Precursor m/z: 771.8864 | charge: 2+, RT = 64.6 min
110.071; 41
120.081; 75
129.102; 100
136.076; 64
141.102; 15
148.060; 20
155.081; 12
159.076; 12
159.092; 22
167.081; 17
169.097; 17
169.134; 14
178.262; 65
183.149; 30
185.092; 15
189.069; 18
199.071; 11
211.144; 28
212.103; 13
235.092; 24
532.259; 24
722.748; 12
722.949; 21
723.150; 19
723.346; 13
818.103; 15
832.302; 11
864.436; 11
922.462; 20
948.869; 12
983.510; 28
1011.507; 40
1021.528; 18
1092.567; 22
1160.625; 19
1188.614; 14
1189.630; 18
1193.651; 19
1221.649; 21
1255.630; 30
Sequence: GMVYAVRSFPLSSE [confident]
Mods: none
Chemical formula: C69H107N17O21S
Calculated monoisotopic mass: 1541.7548 Da
Precursor mass error: +2.2 ppm
Backbone bonds with an ion: 10 of 13
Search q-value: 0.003
Species: Homo sapiens
Precursor neutral mass: 1541.758 Da
Matched peaks: immonium F = 120.081 | immonium Y = 136.076 | y1 = 148.060 | b2 = 189.069 | y2 = 235.092 | y5 = 532.259 | b8 = 864.436 | y8 = 922.462 | a9 = 983.510 | b9 = 1011.507 | y9 = 1021.528 | y10 = 1092.567 | a11 = 1193.651 | b11 = 1221.649 | y11 = 1255.630

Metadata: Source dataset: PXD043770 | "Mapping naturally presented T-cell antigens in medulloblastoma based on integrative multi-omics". The sample under study is from Homo sapiens. Experimental condition: material: brain tumor tissue; clinical group: medulloblastoma; extract: HLA class II immunoprecipitation (Tü39 and L243). These peptides were analyzed without prior protease digestion. Data were collected with HCD fragmentation on Orbitrap Fusion Lumos.